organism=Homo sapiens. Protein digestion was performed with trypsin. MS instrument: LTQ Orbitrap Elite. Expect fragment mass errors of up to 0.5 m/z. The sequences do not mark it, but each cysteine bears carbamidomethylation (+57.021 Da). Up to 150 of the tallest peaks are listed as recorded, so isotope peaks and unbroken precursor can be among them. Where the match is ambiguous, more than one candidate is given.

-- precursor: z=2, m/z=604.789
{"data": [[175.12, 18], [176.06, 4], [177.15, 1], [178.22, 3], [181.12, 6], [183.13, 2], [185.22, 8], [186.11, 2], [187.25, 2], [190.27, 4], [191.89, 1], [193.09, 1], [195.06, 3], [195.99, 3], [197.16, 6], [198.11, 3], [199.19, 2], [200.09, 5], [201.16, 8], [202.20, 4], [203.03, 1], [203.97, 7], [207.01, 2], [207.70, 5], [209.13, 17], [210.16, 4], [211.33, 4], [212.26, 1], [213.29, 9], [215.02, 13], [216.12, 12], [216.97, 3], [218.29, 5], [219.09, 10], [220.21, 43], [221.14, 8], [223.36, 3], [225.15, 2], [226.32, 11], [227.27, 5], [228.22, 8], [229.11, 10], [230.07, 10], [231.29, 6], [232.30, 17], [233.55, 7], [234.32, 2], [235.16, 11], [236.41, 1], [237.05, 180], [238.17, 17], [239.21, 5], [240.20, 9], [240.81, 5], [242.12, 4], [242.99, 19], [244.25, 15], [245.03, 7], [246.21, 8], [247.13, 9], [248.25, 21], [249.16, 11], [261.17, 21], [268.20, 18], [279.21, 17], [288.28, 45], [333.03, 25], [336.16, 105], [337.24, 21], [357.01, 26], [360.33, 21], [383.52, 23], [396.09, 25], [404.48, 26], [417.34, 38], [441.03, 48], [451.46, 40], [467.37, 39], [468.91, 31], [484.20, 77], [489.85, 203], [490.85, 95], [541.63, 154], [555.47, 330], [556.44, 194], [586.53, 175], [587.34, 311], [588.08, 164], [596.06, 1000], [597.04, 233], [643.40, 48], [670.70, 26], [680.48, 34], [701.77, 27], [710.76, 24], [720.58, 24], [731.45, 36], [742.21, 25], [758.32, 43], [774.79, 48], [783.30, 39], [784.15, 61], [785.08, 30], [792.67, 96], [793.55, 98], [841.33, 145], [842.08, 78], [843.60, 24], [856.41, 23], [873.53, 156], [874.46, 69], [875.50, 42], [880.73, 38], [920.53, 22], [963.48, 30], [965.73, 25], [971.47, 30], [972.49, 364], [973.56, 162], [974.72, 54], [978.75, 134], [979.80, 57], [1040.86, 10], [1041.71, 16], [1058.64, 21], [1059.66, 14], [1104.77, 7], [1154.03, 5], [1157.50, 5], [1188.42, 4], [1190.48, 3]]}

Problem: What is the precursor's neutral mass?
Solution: A neutral mass of 1207.563 Da follows from (m/z − 1.00728) × 2.

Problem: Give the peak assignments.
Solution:
467.37 y4
758.32 y6 +CM
873.53 y7 +D
972.49 y8 +V
555.47 y9++ +H
237.05 b2 +VH
336.16 b3 +V
742.21 b6 +DCM
1058.64 b9 +TSQ
261.17 y2-H2O
856.41 y7-NH3
596.06 p-H2O++
874.46 y7 isotope
973.56 y8 isotope
1059.66 b9 isotope

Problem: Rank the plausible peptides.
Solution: VHVDCMTSQK[Label:2H(4)], probability 99%

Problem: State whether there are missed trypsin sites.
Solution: Zero.

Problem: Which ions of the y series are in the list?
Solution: y4, y6, y7, y8 and y9.